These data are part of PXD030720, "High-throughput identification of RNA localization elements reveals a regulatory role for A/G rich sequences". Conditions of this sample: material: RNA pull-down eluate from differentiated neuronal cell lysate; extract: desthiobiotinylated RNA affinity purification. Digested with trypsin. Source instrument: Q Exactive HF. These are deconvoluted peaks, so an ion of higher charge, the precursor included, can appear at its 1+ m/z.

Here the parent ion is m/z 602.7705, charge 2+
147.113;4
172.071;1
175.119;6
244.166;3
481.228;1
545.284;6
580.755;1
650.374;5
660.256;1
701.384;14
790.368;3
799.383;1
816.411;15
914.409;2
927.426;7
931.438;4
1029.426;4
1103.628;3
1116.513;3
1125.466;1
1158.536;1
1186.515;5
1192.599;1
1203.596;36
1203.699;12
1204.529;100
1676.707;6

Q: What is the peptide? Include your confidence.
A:
  GTDDDRPSWR, 99%

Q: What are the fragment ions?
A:
- 175.119: y1
- 545.284: y4
- 701.384: y5
- 816.411: y6
- 931.438: y7
- 660.256: b6
- 799.383: y6-NH3
- 914.409: y7-NH3
- 1204.529: parent

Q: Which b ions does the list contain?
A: b6.

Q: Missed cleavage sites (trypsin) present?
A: There are none.

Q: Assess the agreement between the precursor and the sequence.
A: Compared with the calculated m/z (602.7707), the error amounts to -0.3 ppm.